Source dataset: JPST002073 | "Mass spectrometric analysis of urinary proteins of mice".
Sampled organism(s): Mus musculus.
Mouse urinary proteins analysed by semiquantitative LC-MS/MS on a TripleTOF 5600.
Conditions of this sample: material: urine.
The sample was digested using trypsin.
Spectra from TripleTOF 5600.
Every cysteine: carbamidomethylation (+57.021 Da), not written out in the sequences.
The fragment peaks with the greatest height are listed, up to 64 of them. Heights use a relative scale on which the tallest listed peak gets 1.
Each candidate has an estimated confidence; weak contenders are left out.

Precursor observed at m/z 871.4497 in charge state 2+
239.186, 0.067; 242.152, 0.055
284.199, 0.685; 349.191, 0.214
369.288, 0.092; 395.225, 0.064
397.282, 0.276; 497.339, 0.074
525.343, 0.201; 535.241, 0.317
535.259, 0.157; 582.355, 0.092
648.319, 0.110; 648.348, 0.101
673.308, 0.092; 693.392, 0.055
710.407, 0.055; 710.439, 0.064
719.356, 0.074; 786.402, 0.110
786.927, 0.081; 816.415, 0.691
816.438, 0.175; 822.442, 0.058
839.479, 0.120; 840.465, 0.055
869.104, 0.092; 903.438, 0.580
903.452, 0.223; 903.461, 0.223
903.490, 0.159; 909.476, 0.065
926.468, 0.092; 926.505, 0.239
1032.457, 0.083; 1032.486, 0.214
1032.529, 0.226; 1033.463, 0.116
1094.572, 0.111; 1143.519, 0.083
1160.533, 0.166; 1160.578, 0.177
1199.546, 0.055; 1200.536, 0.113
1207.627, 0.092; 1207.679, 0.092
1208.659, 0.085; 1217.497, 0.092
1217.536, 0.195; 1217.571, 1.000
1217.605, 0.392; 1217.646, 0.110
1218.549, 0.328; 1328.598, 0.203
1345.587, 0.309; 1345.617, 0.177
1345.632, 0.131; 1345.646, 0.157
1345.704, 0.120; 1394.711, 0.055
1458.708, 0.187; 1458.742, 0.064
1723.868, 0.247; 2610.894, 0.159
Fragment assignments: y5 (535.241), y6 +L (648.319), y7 +A (719.356), y8 +P (816.415), y9 +S (903.452), y10 +E (1032.486), y11 +Q (1160.533), y12 +G (1217.571), y13 +Q (1345.632), y13(2+) (673.308), y14 +L (1458.708), y15(2+) +L (786.402), b3 +GLL (284.199), b4 +L (397.282), b5 +Q (525.343), b6 +G (582.355), b7 +Q (710.407), b9 +ES (926.505), b11 +PA (1094.572), b12 +L (1207.679), y11-NH3 (1143.519), y12-H2O (1199.546), y12-NH3 (1200.536), y13-NH3 (1328.598), b7-NH3 (693.392), b8-NH3 (822.442), b9-NH3 (909.476), a5 (497.339)
Peptide matches:
1) GLLLQGQESPALGESSR	very strong
Precursor mass error: -9.1 ppm; Intensity explained: 51%; Source protein: Meprin A subunit alpha (Mep1a, P28825); Organism: Mus musculus; Stretches of unproven order: G1-L2, G13-R17